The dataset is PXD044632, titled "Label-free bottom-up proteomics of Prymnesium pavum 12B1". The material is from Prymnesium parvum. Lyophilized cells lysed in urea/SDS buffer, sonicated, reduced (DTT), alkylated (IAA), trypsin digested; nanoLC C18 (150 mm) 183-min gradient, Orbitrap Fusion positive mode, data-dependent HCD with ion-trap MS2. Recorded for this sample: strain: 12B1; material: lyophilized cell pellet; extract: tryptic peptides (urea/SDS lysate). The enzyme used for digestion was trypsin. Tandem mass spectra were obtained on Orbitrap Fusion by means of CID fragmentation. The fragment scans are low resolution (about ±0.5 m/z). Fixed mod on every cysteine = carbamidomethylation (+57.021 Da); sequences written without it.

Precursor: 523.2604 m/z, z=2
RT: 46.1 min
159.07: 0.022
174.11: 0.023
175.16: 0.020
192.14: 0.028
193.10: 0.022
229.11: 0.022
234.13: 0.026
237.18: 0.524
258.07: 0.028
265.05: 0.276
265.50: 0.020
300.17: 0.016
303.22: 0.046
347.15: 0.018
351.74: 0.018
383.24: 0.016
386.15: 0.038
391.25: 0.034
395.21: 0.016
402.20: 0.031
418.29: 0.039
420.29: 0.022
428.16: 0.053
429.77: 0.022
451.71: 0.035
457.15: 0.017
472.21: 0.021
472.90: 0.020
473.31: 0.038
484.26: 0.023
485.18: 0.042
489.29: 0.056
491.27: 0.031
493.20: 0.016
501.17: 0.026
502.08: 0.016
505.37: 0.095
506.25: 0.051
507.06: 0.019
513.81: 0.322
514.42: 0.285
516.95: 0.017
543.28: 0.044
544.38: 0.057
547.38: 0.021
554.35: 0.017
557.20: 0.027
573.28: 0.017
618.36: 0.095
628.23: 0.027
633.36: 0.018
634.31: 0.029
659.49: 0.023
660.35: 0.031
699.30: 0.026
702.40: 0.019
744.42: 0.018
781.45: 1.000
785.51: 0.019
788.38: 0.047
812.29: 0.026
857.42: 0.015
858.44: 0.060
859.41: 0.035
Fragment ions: y2 +SK (234.13), y4 +AI (418.29), y5 +A (489.29), y6 +E (618.36), y7 +Y (781.45), y7(2+) (391.25), b2 +TY (265.05), b3 +Y (428.16), b4 +E (557.20), b5 +A (628.23), b6 +A (699.30), b7 +I (812.29), a2 (237.18), prec-18(2+) (513.81)
Peptide matches:
1. TYYEAAISK 99%
Calculated mass: 1044.5128 Da | Source protein: Apple domain-containing protein (AB1Y20_009732, A0AB34K2C5) | Measured neutral mass: 1044.506 Da | Residues the ladder does not order: T1-Y2, S8-K9